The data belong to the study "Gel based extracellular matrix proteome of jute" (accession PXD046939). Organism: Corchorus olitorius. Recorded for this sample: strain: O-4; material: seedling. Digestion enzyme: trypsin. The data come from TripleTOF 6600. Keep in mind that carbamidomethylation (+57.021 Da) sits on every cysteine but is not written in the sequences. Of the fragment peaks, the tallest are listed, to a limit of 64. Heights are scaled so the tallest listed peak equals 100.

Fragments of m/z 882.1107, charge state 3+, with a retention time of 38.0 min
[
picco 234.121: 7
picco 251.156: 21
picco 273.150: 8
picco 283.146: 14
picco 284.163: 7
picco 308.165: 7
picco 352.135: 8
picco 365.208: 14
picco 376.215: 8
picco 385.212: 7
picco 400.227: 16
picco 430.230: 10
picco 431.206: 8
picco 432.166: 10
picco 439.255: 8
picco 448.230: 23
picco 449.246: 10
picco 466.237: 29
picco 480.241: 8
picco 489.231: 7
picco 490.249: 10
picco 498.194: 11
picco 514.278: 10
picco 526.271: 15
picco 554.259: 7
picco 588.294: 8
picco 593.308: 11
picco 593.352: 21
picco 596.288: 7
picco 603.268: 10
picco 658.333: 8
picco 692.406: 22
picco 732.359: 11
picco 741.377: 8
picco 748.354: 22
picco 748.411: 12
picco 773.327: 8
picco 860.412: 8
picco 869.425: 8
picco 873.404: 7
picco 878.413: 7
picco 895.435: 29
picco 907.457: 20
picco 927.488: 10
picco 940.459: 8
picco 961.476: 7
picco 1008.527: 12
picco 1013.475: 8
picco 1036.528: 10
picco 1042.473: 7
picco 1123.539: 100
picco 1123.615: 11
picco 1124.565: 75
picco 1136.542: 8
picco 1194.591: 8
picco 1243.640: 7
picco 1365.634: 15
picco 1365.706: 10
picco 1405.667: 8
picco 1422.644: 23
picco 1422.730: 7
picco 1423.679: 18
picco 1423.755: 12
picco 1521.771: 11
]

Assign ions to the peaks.
251.16 b2
273.15 b6-H2O²⁺
308.17 b3
365.21 y3
432.17 internal SESQ
448.23 b9²⁺
466.24 b5
593.31 y5
692.41 y6
748.35 b8
860.41 b18-H2O²⁺
869.43 b18²⁺
878.41 b9-NH3
895.44 b9
907.46 y8
940.46 y18-NH3²⁺
1008.53 b10
1036.53 y9
1123.54 b11
1194.59 y11
1365.63 y13
1405.67 y14-NH3
1422.64 y14
1521.77 b16

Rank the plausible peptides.
LHGGTPANFLDVGGNASESQVVEAFK
Certainty: almost certain, 99%

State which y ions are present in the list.
y3, y5, y6, y8, y9, y11, y13 and y14.

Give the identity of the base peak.
The annotation at m/z 1123.539 is b11, which stands for the first 11 residues (LHGGTPANFLD), charge 1+.